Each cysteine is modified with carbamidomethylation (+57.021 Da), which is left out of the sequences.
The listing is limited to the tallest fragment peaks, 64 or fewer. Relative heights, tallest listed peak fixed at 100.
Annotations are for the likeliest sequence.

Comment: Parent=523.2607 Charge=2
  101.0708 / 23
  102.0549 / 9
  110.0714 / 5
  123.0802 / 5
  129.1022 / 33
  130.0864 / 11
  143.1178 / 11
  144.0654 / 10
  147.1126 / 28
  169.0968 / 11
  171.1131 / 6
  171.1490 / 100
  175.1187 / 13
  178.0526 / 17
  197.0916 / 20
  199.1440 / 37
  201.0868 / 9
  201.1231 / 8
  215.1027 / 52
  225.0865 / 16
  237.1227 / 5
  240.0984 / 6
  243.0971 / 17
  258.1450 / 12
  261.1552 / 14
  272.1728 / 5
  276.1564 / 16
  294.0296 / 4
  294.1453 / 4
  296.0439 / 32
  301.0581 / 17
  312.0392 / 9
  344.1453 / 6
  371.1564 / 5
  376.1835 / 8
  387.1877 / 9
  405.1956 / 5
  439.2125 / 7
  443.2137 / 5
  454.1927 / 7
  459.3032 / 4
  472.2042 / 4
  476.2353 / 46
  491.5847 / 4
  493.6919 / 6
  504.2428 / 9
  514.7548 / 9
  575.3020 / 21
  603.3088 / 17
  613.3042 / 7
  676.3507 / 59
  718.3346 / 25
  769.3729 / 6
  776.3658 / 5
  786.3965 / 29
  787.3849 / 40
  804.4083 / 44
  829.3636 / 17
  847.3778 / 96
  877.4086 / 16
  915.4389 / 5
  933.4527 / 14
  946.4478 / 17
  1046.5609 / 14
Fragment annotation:
y(1) 147.11
y(2) 261.16
y(3) 376.18
y(4) 504.24
y(5) 603.31
y(6) 718.33
y(7) 847.38
y(8) 946.45
b(2) 199.14
b(4) 443.21
y(1)-H2O 129.10
y(1)-NH3 130.09
y(7)-H2O 829.36
a(2) 171.15
int(VED) 344.15
int(EDVQ) 472.20
imm(Q) 101.07
imm(E) 102.05
Proposed peptides:
#1 VVEDVQDNK 0.99
Modified residues: none | Formula: C43H72N12O18 | Precursor error: -1.8 ppm | Cleavages seen: 8 of 8 | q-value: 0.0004 | Source protein: Nuclear pore complex protein Nup136a (NbNup136a, W6JLE5) | Protein positions: 393-401 | Residues whose order the peaks leave open: none

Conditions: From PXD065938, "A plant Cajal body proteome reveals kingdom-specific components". The sample was obtained from Nicotiana benthamiana. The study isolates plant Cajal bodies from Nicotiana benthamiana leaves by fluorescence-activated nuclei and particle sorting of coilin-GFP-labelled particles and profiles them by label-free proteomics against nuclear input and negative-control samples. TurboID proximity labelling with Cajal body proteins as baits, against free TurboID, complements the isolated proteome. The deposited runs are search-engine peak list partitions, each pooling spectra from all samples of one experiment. Sample conditions: material: leaf nuclear fractions and isolated Cajal bodies; extract: fluorescence-activated sorted nuclei and particles, crosslink reversed; method: label-free, Orbitrap Exploris 480, top20 HCD; pooled peak list. The peptides result from digestion with trypsin. These are deconvoluted peaks, so an ion of higher charge, the precursor included, can appear at its 1+ m/z.